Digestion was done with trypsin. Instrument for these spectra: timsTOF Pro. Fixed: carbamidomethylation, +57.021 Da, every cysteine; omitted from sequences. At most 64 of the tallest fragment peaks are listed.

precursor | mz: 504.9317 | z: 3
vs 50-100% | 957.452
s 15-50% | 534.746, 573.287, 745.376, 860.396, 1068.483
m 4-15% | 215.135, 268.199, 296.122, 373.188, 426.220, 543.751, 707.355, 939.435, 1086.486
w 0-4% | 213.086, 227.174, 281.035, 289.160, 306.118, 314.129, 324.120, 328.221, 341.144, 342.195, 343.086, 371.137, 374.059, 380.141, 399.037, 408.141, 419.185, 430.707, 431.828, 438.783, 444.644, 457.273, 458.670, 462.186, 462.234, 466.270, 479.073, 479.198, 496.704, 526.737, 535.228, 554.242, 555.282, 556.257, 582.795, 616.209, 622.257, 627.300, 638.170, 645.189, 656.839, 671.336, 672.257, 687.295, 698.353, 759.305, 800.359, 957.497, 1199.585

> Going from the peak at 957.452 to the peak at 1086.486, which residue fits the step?
Gap 129.034: glutamate (E), residue mass 129.043.

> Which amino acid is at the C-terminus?
R, arginine.

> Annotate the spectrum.
y2+ +NR = 289.160; y3+ +H = 426.220; y4+ +F = 573.287; y6+ +TA = 745.376; y6++ = 373.188; y7+ +D = 860.396; y7++ = 430.707; y8+ +P = 957.452; y9+ +E = 1086.486; y9++ = 543.751; y10+ +L = 1199.585; y11++ +L = 656.839; y12++ +T = 707.355; y4-NH3+ = 556.257; y5-NH3+ = 627.300; y8-H2O+ = 939.435; y9-H2O+ = 1068.483; y9-H2O++ = 534.746; y9-NH3++ = 535.228; y12-H2O++ = 698.353; int PD = 213.086; int LL = 227.174; int TLL = 328.221

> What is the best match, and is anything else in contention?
{"VTLLEPDTAFHNR": 0.99}

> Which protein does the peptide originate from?
FeaR-family transcriptional regulator (CCNA_00750, A0A0H3C670), residues 35 to 47.

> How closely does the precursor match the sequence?
Calculated m/z: 504.9317; error: 0.0 ppm.

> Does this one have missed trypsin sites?
None.